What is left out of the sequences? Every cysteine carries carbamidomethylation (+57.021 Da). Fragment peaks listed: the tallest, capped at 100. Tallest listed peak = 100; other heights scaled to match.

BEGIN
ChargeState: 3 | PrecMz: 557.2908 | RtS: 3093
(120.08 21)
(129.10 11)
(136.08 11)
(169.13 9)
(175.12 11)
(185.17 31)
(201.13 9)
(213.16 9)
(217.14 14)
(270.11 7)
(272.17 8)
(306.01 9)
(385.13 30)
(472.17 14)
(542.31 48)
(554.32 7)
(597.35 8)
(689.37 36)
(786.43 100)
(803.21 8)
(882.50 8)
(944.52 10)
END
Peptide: VISPDGDVTPFGVNPR - fairly confident, 90%
Mods: none | Calculated mass: 1668.8471 Da | Error: +2.1 ppm | Share of listed intensity explained: 74% | Organism: Brucella abortus | Residues whose order the peaks leave open: V1-I2, S3-T9, G12-N14
Assignments: 175.12 -> y1 | 272.17 -> y2 | 542.31 -> y5 | 689.37 -> y6 | 786.43 -> y7 | 213.16 -> b2 | 185.17 -> a2 | 201.13 -> int(IS) | 270.11 -> int(PDG) | 385.13 -> int(PDGD) | 120.08 -> imm F

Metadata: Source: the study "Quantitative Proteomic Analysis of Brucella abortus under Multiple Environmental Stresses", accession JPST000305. Taxon: Brucella abortus. Recorded for this sample: strain: 104-M; material: cells. Proteolysis: trypsin. Mass spectrometer used: Q Exactive.